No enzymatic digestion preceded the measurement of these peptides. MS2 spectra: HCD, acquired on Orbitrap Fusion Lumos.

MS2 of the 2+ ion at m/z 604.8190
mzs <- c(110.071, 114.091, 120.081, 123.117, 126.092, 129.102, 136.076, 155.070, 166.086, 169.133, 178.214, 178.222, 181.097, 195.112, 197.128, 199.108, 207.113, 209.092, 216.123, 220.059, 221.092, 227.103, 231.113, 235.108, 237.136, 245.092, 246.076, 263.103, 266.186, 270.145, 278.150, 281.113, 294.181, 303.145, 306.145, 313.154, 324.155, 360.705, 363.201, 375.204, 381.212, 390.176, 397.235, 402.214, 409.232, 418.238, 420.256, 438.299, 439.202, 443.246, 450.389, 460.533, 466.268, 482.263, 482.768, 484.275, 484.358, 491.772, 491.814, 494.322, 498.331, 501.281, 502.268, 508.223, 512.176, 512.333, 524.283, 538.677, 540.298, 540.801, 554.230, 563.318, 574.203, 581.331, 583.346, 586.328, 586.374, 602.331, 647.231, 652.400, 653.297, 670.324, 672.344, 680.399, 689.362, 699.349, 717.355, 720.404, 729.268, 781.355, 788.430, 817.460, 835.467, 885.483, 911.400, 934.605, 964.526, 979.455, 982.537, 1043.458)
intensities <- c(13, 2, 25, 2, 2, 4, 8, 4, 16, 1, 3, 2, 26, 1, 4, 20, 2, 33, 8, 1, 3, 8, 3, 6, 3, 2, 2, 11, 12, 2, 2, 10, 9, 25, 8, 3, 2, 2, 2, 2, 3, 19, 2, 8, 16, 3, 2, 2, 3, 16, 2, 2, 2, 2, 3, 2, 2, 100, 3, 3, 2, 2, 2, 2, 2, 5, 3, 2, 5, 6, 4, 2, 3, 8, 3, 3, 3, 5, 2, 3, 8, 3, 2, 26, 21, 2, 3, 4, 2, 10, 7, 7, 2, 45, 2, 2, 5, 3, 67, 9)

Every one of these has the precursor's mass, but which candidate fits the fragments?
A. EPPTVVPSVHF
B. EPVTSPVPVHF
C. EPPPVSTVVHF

C, sequence EPPPVSTVVHF. Looking at matched b and y ions, we get 11 for A, 7 for B and 14 for C.

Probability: 0.99
Peak labels: 110.07 [immonium H], 120.08 [immonium F], 166.09 [y1], 169.13 [internal PV-CO], 195.11 [internal PP], 197.13 [internal PV], 199.11 [a2], 209.09 [b2-H2O], 227.10 [b2], 237.14 [internal VH], 294.18 [internal PPV], 303.15 [y2], 306.15 [b3-H2O], 324.16 [b3], 381.21 [internal PPVS], 402.21 [y3], 443.25 [y8(2+)], 482.26 [internal PPVST], 482.77 [y9-H2O(2+)], 484.28 [internal PVSTV], 491.77 [y9(2+)], 501.28 [y4], 502.27 [b5-H2O], 540.30 [y10(2+)], 540.80 [y10(2+) isotope], 581.33 [internal PPVSTV], 583.35 [internal PVSTVV], 602.33 [y5], 689.36 [y6], 788.43 [y7], 885.48 [y8], 964.53 [y9-H2O], 982.54 [y9]